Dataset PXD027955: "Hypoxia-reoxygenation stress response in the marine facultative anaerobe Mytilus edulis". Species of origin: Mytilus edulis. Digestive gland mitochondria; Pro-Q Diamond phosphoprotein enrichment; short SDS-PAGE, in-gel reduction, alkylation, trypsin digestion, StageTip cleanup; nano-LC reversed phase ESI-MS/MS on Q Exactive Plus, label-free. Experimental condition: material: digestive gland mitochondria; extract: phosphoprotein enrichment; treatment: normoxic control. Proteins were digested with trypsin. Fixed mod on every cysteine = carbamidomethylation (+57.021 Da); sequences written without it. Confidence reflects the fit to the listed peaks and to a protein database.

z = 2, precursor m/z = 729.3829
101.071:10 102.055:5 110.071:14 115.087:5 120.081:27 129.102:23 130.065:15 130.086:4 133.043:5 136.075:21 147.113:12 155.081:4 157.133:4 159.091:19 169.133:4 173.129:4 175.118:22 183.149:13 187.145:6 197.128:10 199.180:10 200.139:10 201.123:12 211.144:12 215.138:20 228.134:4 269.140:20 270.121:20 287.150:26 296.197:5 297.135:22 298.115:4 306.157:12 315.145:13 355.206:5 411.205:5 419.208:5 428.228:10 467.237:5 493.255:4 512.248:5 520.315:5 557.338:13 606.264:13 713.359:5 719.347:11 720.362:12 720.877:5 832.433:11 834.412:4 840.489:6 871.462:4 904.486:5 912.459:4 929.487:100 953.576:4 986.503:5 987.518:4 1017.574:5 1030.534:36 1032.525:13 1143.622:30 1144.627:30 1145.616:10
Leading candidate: QWLTPLLNGEMR
Match probability: 99%
Elemental formula: C65H104N18O18S
Monoisotopic mass: 1456.7497 Da
Mass error: +1.1 ppm
Precursor neutral mass: 1456.751 Da
Ion assignments: [(929.487, "y8"), (1030.534, "y9"), (1144.627, "y10 isotope"), (1143.622, "y10"), (287.150, "a2"), (297.135, "b2-H2O"), (175.118, "y1"), (215.138, "int LT"), (159.091, "immonium W"), (315.145, "b2"), (183.149, "int PL-CO"), (606.264, "y5"), (306.157, "y2"), (211.144, "int PL"), (832.433, "y7"), (719.347, "y6"), (428.228, "b3"), (200.139, "int LN-CO"), (101.071, "a1"), (197.128, "int LT-H2O"), (187.145, "int LT-CO"), (102.055, "immonium E"), (411.205, "b3-NH3"), (512.248, "b4-NH3"), (912.459, "y8-NH3"), (228.134, "int LN"), (298.115, "b2-NH3")]